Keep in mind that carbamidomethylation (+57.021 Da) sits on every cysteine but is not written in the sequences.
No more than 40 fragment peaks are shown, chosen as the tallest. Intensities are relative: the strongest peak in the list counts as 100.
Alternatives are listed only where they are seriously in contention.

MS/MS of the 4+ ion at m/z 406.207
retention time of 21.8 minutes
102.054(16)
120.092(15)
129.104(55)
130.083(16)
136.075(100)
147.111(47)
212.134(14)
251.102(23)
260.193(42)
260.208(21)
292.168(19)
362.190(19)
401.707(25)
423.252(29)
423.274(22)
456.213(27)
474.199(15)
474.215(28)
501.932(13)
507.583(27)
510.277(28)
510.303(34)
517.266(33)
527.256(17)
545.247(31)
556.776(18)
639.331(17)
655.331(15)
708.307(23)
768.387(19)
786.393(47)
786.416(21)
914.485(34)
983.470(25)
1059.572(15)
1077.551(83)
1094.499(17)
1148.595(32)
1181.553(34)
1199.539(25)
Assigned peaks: immonium Y at 136.075; y8 at 1077.551; y6 at 786.393; y1 at 147.111; y2 at 260.193; b10-H2O at 1181.553; y7 at 914.485; y9 at 1148.595; b5 at 545.247; y3 at 423.252; b4 at 474.215; y4 at 510.277; b4-H2O at 456.213; y12³⁺ at 507.583; b8 at 983.470; b10 at 1199.539; p-H2O⁴⁺ at 401.707; b6 at 708.307; y6-H2O at 768.387; b9-H2O at 1094.499; y5 at 639.331; immonium E at 102.054; y1-NH3 at 130.083; y3²⁺ at 212.134
Call: TKEDAYKFESYIK
Confidence: very high, 99%
Intensity explained: 69%
Bond coverage: 10 of 12
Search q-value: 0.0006
Observed mass: 1620.799 Da

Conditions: The sample was prepared from Opisthorchis viverrini. Sample conditions: material: extracellular vesicles pelleting at 15,000 g (microvesicles); extract: EV cargo (luminal) proteins. The digestion used trypsin. Tandem mass spectra were obtained on TripleTOF 6600.